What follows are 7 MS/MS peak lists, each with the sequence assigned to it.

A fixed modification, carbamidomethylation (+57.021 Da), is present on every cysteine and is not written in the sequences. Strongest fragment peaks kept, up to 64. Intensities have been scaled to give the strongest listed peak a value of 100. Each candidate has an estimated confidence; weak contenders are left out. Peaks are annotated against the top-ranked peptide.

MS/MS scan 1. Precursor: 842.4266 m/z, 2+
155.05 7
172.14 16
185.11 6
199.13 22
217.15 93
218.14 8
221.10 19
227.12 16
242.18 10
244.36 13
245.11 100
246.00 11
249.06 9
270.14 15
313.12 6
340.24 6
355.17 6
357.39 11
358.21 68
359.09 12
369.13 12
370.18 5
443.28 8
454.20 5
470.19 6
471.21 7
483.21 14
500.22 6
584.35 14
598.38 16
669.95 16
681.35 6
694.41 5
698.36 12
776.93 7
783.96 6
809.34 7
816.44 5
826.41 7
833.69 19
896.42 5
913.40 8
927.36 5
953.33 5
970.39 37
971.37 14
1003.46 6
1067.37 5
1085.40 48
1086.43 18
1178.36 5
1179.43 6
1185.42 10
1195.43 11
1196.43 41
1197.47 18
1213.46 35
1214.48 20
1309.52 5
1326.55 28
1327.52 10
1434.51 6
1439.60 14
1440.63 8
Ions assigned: 155.05 is y1, 217.15 is a2, 227.12 is b2-H2O, 245.11 is b2, 270.14 is y2, 340.24 is b3-H2O, 358.21 is b3, 359.09 is b3 isotope, 369.13 is y3, 443.28 is a4, 454.20 is b4-NH3, 471.21 is b4, 483.21 is y4, 584.35 is y5, 598.38 is y11-H2O^2, 681.35 is y6-NH3, 698.36 is y6, 776.93 is y14^2, 809.34 is y7-NH3, 826.41 is y7, 833.69 is precursor-H2O^2, 896.42 is y8-NH3, 913.40 is y8, 953.33 is y9-NH3, 970.39 is y9, 971.37 is y9 isotope, 1067.37 is y10-H2O, 1085.40 is y10, 1086.43 is y10 isotope, 1195.43 is y11-H2O, 1196.43 is y11-NH3, 1197.47 is y11-NH3 isotope, 1213.46 is y11, 1214.48 is y11 isotope, 1309.52 is y12-NH3, 1326.55 is y12, 1327.52 is y12 isotope, 1439.60 is y13, 1440.63 is y13 isotope
Best hit: MILIQDGSQNTNVDK[+8.0142]
Assignment confidence: 0.99

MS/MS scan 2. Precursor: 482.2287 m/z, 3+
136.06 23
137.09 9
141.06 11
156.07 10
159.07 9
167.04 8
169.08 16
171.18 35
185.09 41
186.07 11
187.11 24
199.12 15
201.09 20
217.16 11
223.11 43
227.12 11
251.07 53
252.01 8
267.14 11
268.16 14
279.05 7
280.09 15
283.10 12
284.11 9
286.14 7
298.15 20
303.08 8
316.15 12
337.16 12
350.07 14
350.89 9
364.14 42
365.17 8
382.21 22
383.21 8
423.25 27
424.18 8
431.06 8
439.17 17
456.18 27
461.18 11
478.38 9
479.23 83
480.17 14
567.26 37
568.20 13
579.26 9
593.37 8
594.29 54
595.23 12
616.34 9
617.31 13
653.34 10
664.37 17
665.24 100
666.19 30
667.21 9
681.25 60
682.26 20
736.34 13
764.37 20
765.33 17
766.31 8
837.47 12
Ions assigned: 136.06 is immonium Y, 185.09 is y1, 223.11 is a2, 251.07 is b2, 316.15 is y2, 364.14 is b3-H2O, 365.17 is b3-H2O isotope, 382.21 is b3, 383.21 is b3 isotope, 439.17 is b4, 461.18 is y3-H2O, 479.23 is y3, 480.17 is y3 isotope, 567.26 is b5, 568.20 is b5 isotope, 594.29 is y4, 595.23 is y4 isotope, 665.24 is y5, 666.19 is y5 isotope, 681.25 is b6, 682.26 is b6 isotope, 764.37 is y6
Best hit: HIMGQNVADYMR[+10.0083]
Assignment confidence: 0.99

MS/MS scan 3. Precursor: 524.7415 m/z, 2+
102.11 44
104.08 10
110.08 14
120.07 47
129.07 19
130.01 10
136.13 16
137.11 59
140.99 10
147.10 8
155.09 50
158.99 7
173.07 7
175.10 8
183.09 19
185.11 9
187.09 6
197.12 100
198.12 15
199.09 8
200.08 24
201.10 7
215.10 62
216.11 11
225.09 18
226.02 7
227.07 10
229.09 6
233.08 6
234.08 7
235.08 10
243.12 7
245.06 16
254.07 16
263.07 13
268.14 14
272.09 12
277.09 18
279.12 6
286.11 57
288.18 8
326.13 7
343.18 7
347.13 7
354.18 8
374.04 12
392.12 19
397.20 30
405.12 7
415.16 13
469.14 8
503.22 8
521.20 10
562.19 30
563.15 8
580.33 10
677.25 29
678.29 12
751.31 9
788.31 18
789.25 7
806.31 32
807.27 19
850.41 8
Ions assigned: 102.11 is a1, 104.08 is immonium M, 120.07 is immonium F, 137.11 is y1-H2O, 155.09 is y1, 215.10 is a2, 225.09 is b2-H2O, 243.12 is b2, 268.14 is y2-H2O, 286.11 is y2, 354.18 is b3-H2O, 397.20 is y3-H2O, 415.16 is y3, 469.14 is b4-H2O, 562.19 is y4, 563.15 is y4 isotope, 677.25 is y5, 678.29 is y5 isotope, 788.31 is y6-H2O, 806.31 is y6, 807.27 is y6 isotope
Best hit: ELEDFEMK[+8.0142]
Assignment confidence: 0.99

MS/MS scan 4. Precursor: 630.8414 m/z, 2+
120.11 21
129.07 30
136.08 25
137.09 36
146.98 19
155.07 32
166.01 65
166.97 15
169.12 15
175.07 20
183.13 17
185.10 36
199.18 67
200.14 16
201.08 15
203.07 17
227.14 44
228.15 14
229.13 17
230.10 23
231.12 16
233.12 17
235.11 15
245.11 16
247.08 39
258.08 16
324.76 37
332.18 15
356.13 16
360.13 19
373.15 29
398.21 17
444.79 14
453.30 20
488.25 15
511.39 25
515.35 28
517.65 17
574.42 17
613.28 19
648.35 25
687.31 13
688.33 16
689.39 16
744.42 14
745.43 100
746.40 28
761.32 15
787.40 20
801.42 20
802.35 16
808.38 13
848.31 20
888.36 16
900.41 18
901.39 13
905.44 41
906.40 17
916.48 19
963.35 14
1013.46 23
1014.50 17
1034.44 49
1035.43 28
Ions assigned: 185.10 is y1, 199.18 is a2, 227.14 is b2, 324.76 is y5^2, 356.13 is b3, 373.15 is y6^2, 398.21 is y3, 453.30 is y7^2, 488.25 is a4, 511.39 is y4, 574.42 is y9^2, 613.28 is b5, 648.35 is y5, 745.43 is y6, 746.40 is y6 isotope, 905.44 is y7, 906.40 is y7 isotope, 1034.44 is y8, 1035.43 is y8 isotope
Best hit: LLECPHLNVR[+10.0083]
Assignment confidence: 0.99

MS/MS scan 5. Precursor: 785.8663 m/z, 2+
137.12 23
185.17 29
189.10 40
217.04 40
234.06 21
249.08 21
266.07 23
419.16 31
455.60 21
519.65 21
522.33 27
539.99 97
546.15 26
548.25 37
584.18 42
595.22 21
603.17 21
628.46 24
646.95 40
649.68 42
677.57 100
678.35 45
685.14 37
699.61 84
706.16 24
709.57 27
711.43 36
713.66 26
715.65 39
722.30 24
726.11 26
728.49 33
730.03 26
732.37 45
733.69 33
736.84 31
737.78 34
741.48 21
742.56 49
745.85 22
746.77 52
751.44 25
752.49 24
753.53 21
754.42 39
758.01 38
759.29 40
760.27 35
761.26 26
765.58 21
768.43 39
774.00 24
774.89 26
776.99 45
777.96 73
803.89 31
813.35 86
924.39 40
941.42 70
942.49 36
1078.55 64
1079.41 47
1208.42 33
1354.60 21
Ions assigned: 185.17 is y1, 189.10 is a2, 217.04 is b2, 419.16 is y3, 539.99 is y8^2, 548.25 is y4, 595.22 is y9-H2O^2, 742.56 is y11^2, 776.99 is precursor-H2O^2, 813.35 is y6, 941.42 is y7, 942.49 is y7 isotope, 1078.55 is y8, 1079.41 is y8 isotope, 1354.60 is y10
Best hit: SEFEHQK[+8.0142]EEYAR[+10.0083]
Assignment confidence: 0.99

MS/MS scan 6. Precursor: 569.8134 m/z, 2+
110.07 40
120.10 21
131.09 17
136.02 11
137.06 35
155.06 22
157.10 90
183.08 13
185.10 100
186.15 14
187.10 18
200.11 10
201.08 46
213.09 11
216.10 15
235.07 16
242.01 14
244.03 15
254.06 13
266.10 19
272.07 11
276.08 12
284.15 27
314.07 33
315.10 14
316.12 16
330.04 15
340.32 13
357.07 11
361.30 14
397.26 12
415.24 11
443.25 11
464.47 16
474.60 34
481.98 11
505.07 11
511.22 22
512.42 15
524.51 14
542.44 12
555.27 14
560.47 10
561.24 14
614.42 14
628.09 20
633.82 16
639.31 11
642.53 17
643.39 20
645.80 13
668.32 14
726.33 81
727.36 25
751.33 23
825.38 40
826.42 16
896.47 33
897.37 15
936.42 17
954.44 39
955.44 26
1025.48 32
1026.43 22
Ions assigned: 137.06 is y1-H2O, 155.06 is y1, 157.10 is a2, 185.10 is b2, 266.10 is y2-H2O, 284.15 is y2, 314.07 is b3, 397.26 is y3, 511.22 is y4, 639.31 is y5, 726.33 is y6, 727.36 is y6 isotope, 825.38 is y7, 826.42 is y7 isotope, 936.42 is y8-H2O, 954.44 is y8, 955.44 is y8 isotope, 1025.48 is y9, 1026.43 is y9 isotope
Best hit: LAEVSQNIEK[+8.0142]
Assignment confidence: 0.99

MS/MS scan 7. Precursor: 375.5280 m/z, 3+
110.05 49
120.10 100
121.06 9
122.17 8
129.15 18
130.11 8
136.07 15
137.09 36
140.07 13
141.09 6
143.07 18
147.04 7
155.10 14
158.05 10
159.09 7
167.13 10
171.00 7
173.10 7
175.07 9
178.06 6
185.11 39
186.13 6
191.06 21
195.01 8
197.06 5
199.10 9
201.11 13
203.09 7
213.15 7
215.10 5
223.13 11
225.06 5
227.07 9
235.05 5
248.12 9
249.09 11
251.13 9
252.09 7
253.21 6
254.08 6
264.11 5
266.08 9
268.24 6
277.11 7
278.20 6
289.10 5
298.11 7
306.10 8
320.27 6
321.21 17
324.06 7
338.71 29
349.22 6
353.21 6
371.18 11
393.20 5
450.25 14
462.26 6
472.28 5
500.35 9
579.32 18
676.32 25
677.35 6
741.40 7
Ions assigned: 110.05 is b2^2, 120.10 is immonium F, 167.13 is y1-H2O, 185.11 is y1, 191.06 is a2, 201.11 is b2-H2O, 225.06 is b4^2, 321.21 is y2, 450.25 is y3, 579.32 is y4, 676.32 is y5, 677.35 is y5 isotope
Best hit: AFETPEEK[+8.0142]R[+10.0083]
Assignment confidence: 0.98

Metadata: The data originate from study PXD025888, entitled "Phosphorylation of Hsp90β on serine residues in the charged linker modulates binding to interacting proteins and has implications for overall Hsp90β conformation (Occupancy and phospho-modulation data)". The sample derives from Homo sapiens. Human Hsp90β phosphorylation at two linker serines was measured in cultured cell lines by targeted mass spectrometry, and compared across stresses, drugs and cellular compartments. Wild type and a non-phosphorylatable double alanine mutant were also compared for interacting proteins. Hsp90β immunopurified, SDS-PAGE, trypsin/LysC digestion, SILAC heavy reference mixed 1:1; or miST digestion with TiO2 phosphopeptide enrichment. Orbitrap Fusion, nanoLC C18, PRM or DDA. The mass spectrometer was Orbitrap Fusion. Fragments were measured at unit resolution, so match them within 0.5 m/z.